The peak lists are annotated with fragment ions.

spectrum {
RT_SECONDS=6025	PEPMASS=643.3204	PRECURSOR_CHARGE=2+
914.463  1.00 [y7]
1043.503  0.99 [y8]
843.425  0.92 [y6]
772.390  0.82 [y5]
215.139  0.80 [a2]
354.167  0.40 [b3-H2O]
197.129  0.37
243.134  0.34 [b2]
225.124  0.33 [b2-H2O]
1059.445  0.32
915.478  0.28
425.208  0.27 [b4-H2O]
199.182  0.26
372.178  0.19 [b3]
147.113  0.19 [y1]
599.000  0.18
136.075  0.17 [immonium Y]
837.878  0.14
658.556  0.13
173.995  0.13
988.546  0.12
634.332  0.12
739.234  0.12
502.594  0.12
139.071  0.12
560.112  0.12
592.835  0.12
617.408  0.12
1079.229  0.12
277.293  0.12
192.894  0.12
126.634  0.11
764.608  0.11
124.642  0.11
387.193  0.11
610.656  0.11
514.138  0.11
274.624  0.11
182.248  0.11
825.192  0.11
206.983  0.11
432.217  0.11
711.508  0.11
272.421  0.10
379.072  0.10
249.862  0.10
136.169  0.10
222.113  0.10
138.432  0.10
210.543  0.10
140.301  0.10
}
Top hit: ELEAASK[Succinyl]FYK (75%); or ELEAASKFYK[Succinyl] (25%)
Too few site-determining ions to place the modification firmly.
Source protein: Mitochondrial import receptor subunit TOM20 (TOM20, P35180) | Taxon: Saccharomyces cerevisiae

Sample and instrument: Source organism: Saccharomyces cerevisiae. Conditions of this sample: material: mitochondria (mitoplasts); genotype: wild type; extract: anti-succinyllysine enrichment. Cleaved with trypsin. Spectra were recorded on LTQ Orbitrap Elite using HCD fragmentation.